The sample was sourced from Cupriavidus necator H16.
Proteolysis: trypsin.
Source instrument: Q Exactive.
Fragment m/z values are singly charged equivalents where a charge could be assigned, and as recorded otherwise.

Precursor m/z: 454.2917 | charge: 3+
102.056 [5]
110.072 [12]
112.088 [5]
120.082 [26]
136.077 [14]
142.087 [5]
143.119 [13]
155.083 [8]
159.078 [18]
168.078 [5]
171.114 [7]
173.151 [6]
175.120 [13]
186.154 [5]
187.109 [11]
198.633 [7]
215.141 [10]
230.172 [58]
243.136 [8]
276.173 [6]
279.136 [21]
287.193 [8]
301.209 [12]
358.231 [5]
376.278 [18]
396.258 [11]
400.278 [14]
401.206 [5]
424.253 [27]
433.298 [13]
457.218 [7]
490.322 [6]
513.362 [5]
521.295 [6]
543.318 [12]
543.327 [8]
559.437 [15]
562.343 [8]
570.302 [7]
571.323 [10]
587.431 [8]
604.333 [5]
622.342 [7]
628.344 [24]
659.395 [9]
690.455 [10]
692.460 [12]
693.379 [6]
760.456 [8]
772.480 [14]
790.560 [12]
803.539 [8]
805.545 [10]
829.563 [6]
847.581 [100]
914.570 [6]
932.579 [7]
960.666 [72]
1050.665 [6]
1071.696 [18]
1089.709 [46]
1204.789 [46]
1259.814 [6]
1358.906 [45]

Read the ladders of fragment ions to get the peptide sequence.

Precursor at m/z 454.2917 and 3+, hence neutral mass 1359.853 Da.

y series from the C-terminal end, starting value H2O + H+ (19.018):
y1 376.278: +357.260 = K(+229.16)
y3 790.560: +414.282 = a mass that would fit G + K(+229.16)
y4 847.581: +57.021 = G
y5 960.666: +113.085 = L/I
y6 1089.709: +129.043 = E
y8 1259.814: +170.105 = a mass that would fit A + V, or G + L/I
The whole peptide (MH+) lies 101.05 above the last y ion, matching T

Stepping through the b ions from the N-terminus, beginning from a proton (1.007):
b2 159.078: +158.071 = a mass that would fit A + S, or G + T
b4 401.206: +242.128 = a mass that would fit E + L/I

From b 159.078, y 1259.814 and the neutral mass: 57.02 = G
From b 159.078, y 1089.709 and the neutral mass: 113.08 = L/I

Partial sequence: TGLELG[414.282 Da]K[+229.1629]. L stands for leucine or isoleucine, which have the same mass.

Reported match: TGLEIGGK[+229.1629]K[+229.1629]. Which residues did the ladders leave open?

- GK[+229.1629]: calculated 414.279, observed 414.282
The whole peptide comes to 1359.849 Da, against 1359.853 measured.

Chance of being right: 0.99
Assignments: 102.056 (immonium E); 159.078 (b2); 230.172 (tag ion); 376.278 (y1); 401.206 (b4); 790.560 (y3); 847.581 (y4); 960.666 (y5); 1071.696 (y6-H2O); 1089.709 (y6); 1259.814 (y8)